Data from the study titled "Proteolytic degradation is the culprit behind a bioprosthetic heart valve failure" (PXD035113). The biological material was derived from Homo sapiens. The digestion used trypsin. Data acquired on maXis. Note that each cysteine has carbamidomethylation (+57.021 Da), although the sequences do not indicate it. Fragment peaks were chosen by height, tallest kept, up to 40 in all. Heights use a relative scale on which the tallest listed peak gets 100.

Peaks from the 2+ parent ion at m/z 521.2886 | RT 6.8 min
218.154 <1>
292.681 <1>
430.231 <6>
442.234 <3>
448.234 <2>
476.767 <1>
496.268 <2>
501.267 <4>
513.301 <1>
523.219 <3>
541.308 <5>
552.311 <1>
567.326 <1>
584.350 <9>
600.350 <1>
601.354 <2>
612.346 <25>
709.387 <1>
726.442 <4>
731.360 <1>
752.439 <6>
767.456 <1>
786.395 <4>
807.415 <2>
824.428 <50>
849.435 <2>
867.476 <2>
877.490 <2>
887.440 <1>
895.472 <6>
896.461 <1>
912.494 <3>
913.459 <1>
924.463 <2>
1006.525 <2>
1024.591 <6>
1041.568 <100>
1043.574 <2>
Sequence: VRGEVAPDAK 0.99
Cleavages seen: 7 of 9
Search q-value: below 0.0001
From protein: Galectin-1 (LGALS1, P09382)
Position in protein: 20-29
Organism: Homo sapiens
Order taken from the database: V1-R2, G3-E4
Peak annotations: y(2) = 218.15 | y(4) = 430.23 | b(4) = 442.23 | b(9)(2+) = 448.23 | y(5) = 501.27 | b(5) = 541.31 | a(6) = 584.35 | b(6) = 612.35 | b(7) = 709.39 | y(8) = 786.40 | b(8)-NH3 = 807.42 | b(8) = 824.43 | b(9) = 895.47 | p = 1041.57